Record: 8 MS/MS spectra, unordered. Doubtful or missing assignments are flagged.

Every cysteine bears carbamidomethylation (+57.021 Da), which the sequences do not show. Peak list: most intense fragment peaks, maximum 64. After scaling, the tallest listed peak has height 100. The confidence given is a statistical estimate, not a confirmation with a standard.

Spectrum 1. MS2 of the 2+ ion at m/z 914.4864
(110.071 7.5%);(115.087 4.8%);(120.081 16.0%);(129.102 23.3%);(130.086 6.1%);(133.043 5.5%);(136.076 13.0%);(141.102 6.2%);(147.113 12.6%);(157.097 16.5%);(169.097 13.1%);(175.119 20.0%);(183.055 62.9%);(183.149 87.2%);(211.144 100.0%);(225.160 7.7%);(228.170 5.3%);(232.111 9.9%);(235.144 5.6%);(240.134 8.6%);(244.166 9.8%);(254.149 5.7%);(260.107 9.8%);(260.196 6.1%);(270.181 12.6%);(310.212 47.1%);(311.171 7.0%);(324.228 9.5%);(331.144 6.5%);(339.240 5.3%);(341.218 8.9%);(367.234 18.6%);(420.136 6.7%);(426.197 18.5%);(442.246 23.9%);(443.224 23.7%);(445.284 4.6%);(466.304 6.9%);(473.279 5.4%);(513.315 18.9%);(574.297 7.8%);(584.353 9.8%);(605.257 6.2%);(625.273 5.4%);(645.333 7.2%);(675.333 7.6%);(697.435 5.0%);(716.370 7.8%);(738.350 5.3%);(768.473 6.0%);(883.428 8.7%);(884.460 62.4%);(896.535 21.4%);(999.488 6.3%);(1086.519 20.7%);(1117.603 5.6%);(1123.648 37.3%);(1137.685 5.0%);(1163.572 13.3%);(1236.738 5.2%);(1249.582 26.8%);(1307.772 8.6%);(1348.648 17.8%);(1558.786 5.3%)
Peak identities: 133.043 is a1 | 175.119 is y1 | 232.111 is a2 | 260.107 is b2 | 420.136 is b3 | 999.488 is b9 | 1123.648 is y10 | 1236.738 is y11 | 1307.772 is y12
First choice: CVCVALPAQITPLLDR via the M+2 peak
Match confidence: likely
Runners-up: -

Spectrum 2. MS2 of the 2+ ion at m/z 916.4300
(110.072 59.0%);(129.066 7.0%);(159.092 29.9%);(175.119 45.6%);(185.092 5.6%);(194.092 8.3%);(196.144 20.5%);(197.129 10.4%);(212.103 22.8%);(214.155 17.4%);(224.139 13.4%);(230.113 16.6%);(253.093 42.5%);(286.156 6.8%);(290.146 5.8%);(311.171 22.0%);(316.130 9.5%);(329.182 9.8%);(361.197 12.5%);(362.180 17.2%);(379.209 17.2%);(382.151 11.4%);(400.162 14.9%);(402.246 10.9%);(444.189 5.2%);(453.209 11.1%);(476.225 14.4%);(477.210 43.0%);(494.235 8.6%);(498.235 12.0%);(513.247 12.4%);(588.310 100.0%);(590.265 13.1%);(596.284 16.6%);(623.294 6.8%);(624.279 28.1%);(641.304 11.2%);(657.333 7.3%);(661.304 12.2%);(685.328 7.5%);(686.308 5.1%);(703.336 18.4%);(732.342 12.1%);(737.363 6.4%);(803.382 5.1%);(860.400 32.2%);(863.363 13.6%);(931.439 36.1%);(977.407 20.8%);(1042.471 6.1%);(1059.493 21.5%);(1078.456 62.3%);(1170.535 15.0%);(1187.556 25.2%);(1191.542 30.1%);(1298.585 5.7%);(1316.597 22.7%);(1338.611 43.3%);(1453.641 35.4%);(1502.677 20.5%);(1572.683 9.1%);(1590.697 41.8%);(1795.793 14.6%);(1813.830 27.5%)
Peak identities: 110.072 is H immonium | 159.092 is W immonium | 175.119 is y1 | 212.103 is b2-18 | 230.113 is b2 | 290.146 is y2 | 311.171 is b3-18 | 329.182 is b3 | 444.189 is internal WEQ | 453.209 is y3 | 498.235 is b4-17 | 590.265 is y4 | 661.304 is y5 | 732.342 is y6 | 803.382 is y7 | 860.400 is y8 | 931.439 is y9 | 1042.471 is y10-17 | 1059.493 is y10 | 1187.556 is y11 | 1298.585 is y12-18 | 1316.597 is y12 | 1502.677 is y13
First choice: QTVWEQQAGAAAHYDR via the M+1 peak
Match confidence: near certain
Runners-up: -

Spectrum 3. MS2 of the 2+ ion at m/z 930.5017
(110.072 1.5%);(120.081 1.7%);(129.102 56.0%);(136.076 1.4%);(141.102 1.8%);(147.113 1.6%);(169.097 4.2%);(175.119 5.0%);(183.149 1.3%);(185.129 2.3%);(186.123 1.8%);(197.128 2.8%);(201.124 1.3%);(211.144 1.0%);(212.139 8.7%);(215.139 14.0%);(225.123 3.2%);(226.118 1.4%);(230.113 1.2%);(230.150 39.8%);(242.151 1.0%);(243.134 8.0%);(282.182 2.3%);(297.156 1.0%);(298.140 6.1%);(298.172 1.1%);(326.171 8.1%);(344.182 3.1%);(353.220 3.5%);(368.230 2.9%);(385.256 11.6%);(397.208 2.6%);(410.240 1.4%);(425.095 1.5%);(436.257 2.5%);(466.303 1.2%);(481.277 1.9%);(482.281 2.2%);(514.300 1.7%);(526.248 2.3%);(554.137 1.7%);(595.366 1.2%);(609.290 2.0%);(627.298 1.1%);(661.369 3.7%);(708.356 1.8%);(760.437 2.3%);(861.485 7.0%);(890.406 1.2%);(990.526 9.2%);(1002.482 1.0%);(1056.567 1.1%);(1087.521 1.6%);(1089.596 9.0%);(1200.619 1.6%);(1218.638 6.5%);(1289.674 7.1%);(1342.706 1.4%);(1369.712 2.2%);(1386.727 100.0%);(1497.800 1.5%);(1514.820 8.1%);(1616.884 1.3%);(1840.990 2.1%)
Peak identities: 120.081 is F immonium | 141.102 is internal PA-28 | 169.097 is internal PA | 175.119 is y1 | 183.149 is internal PL-28 | 201.124 is internal TV | 211.144 is internal PL | 212.139 is internal TK-18 | 215.139 is a2 | 225.123 is b2-18 | 230.150 is internal TK | 243.134 is b2 | 298.140 is internal PAE | 326.171 is b3-18 | 344.182 is b3 | 368.230 is y3-17 | 385.256 is y3 | 397.208 is internal PAEV | 514.300 is y4 | 526.248 is internal PAEVE | 627.298 is internal PAEVET | 661.369 is y5 | 760.437 is y6 | 861.485 is y7 | 990.526 is y8 | 1089.596 is y9 | 1200.619 is y10-18 | 1218.638 is y10 | 1289.674 is y11 | 1369.712 is y12-17 | 1386.727 is y12 | 1497.800 is y13-17 | 1514.820 is y13
First choice: EITKPAEVETVFEPLR via the M+2 peak
Match confidence: near certain
Runners-up: -

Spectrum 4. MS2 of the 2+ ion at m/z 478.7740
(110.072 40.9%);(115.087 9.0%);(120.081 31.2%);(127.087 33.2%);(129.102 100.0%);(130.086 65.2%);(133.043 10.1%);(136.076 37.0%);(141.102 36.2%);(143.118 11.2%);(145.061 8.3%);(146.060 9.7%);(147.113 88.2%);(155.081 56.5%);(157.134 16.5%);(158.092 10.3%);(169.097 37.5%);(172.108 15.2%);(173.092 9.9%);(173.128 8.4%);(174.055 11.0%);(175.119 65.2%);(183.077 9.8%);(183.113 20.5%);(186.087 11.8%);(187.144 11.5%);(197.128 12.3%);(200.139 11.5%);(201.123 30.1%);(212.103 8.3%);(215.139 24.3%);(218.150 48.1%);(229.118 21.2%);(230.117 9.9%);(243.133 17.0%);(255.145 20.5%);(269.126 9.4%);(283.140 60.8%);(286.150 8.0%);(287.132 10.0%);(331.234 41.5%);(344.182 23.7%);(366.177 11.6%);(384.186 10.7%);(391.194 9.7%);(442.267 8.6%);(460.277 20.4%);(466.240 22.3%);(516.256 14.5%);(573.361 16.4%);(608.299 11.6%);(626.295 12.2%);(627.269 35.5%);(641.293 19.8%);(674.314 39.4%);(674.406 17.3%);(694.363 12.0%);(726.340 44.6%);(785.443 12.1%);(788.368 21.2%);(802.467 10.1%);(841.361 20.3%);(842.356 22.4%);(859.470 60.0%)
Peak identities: 127.087 is a2 | 129.102 is y1-18 | 130.086 is y1-17 | 147.113 is y1 | 155.081 is b2 | 200.139 is y2-18 | 201.123 is y2-17 | 218.150 is y2 | 255.145 is a3 | 283.140 is b3 | 331.234 is y3 | 344.182 is internal TLE | 366.177 is b4-18 | 384.186 is b4 | 442.267 is y4-18 | 460.277 is y4 | 573.361 is y5 | 608.299 is b6-18 | 674.406 is y6 | 785.443 is y7-17 | 802.467 is y7
First choice: PGQTLELAK
Match confidence: near certain
Runners-up: -
Precursor error: -0.4 ppm

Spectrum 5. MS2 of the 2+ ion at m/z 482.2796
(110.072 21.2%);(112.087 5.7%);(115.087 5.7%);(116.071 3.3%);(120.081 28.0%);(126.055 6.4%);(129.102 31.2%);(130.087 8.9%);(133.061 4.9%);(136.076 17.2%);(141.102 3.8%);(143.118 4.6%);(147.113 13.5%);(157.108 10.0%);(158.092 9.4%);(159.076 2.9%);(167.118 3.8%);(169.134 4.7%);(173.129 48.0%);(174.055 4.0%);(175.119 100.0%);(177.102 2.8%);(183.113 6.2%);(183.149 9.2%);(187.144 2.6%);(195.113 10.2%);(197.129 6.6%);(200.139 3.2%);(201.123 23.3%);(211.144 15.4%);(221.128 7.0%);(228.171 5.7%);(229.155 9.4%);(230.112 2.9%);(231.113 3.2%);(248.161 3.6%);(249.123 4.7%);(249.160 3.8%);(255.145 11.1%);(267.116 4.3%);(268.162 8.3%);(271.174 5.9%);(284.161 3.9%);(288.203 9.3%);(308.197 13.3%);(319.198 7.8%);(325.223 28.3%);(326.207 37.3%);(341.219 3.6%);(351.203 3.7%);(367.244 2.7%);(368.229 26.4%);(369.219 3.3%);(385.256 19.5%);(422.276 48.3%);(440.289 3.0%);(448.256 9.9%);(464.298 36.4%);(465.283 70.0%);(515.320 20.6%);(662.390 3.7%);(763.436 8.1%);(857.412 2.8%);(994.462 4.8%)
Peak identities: 120.081 is F immonium | 129.102 is y1-18 | 130.087 is y1-17 | 147.113 is y1 | 173.129 is a2 | 183.113 is b2-18 | 201.123 is b2 | 248.161 is y2 | 249.160 is y5-18(2+) | 284.161 is b3-18 | 319.198 is y3 | 515.320 is y5 | 662.390 is y6 | 763.436 is y7
First choice: SLTFPVATK
Match confidence: near certain
Runners-up: -
Precursor error: +1.0 ppm

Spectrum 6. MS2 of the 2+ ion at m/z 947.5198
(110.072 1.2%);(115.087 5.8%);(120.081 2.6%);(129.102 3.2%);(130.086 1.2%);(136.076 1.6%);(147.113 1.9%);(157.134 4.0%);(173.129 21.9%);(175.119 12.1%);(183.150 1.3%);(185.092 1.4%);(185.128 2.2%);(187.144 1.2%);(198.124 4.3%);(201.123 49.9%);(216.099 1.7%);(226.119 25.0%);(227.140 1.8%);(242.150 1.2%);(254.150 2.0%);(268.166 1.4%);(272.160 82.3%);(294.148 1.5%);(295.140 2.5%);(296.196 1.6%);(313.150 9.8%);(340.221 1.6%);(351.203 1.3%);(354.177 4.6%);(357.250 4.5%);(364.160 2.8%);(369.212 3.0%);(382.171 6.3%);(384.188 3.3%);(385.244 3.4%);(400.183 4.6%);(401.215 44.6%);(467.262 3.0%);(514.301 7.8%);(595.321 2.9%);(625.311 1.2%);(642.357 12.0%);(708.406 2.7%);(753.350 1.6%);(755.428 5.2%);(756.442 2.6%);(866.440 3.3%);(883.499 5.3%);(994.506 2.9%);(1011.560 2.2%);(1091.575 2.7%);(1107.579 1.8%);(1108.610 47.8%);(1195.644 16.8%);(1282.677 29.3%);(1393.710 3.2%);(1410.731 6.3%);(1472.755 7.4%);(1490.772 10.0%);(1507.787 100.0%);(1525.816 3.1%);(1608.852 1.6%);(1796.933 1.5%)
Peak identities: 157.134 is internal AL-28 | 173.129 is a2 | 175.119 is y1 | 185.092 is internal SP | 185.128 is internal AL | 198.124 is internal PQ-28 | 201.123 is b2 | 216.099 is internal QS | 226.119 is internal PQ | 242.150 is internal QI | 254.150 is b3-18 | 272.160 is b3 | 295.140 is internal PQS-18 | 313.150 is internal PQS | 354.177 is internal PQQ | 357.250 is a4 | 384.188 is y3-17 | 385.244 is b4 | 400.183 is internal PQSS | 401.215 is y3 | 467.262 is internal PQQI | 514.301 is y4 | 595.321 is internal PQQIQ | 642.357 is y5 | 708.406 is internal PQQIQI | 883.499 is y7 | 1011.560 is y8 | 1091.575 is y9-17 | 1108.610 is y9 | 1195.644 is y10 | 1282.677 is y11 | 1393.710 is y12-17 | 1410.731 is y12 | 1490.772 is y13-17 | 1507.787 is y13
First choice: TVALPQSSPQQIQIPER via the M+2 peak
Match confidence: near certain
Runners-up: -

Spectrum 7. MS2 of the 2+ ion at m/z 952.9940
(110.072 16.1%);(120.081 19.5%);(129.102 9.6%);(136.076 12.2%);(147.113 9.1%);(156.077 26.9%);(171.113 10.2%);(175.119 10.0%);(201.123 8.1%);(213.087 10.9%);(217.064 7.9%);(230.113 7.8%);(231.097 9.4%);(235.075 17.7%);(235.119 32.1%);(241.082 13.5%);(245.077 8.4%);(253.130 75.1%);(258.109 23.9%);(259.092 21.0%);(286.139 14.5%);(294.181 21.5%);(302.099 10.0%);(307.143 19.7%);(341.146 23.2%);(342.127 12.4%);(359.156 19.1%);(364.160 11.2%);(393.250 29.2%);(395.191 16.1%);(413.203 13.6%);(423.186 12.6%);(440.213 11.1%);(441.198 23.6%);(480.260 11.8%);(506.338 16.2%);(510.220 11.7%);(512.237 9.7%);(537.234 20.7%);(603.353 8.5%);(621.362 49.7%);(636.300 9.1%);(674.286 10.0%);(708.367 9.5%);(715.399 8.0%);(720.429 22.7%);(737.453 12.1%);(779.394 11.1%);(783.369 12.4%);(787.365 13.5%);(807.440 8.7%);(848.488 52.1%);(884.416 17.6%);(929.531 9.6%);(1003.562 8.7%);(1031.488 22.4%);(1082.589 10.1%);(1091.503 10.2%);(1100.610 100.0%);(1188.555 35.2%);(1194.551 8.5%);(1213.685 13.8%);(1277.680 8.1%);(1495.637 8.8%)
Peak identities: 110.072 is H immonium | 156.077 is y1 | 201.123 is internal TV | 213.087 is internal ET-18 | 217.064 is internal SM(+15.99)-18 | 230.113 is a2 | 231.097 is internal ET | 235.075 is internal SM(+15.99) | 235.119 is y2-18 | 241.082 is b2-17 | 253.130 is y2 | 258.109 is b2 | 294.181 is internal PPV | 341.146 is b3-18 | 342.127 is b3-17 | 359.156 is b3 | 364.160 is y3-17 | 393.250 is internal PPVV | 440.213 is b4-18 | 441.198 is b4-17 | 480.260 is y4 | 506.338 is internal PPVVL | 621.362 is internal PPVVLD | 674.286 is b6-18 | 708.367 is y6 | 787.365 is b7-18 | 807.440 is y7 | 884.416 is b8-18 | 1003.562 is y9 | 1100.610 is y10 | 1213.685 is y11
First choice: QETVSM(+15.99)IPPVVLDVQPH
Match confidence: near certain
Runners-up: -
Precursor error: +1.1 ppm

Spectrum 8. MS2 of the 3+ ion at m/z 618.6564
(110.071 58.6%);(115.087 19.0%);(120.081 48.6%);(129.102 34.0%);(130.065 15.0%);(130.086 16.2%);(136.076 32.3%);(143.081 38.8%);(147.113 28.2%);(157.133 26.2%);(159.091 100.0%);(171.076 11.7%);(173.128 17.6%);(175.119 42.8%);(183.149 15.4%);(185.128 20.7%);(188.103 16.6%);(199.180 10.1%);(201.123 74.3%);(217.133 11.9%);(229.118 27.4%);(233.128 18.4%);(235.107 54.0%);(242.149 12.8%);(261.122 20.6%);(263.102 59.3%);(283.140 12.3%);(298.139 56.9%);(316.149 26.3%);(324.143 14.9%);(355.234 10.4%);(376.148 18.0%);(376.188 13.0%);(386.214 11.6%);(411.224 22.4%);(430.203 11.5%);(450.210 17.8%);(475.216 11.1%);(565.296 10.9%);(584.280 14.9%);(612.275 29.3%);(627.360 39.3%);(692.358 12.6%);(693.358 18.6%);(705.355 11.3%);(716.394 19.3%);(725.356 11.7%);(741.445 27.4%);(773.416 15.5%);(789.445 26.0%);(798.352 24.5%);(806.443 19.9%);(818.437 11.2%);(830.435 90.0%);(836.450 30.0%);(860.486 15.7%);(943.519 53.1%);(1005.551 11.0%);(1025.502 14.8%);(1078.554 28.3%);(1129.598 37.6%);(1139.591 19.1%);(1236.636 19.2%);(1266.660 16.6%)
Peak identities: 110.071 is H immonium | 136.076 is Y immonium | 159.091 is W immonium | 175.119 is y1 | 183.149 is a2 | 376.148 is internal PYD | 475.216 is internal PYDV | 565.296 is y10(2+) | 612.275 is internal PYDVH | 716.394 is y6 | 725.356 is b6 | 773.416 is y7 | 798.352 is internal PYDVHW | 830.435 is y8 | 943.519 is y9 | 1129.598 is y10 | 1266.660 is y11
First choice: LPYDVHWLGGPTTIER
Match confidence: very likely
Runners-up: -
Precursor error: +0.1 ppm

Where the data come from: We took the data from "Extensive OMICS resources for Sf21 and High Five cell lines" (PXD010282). The study covers Spodoptera frugiperda and Trichoplusia ni. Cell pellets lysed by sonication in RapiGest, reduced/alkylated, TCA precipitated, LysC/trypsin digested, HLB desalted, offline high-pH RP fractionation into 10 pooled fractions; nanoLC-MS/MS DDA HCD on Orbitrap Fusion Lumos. Proteins were cut into peptides with trypsin. Peaks come from MaxQuant's processed lists, in which most multiply charged fragments are given as 1+.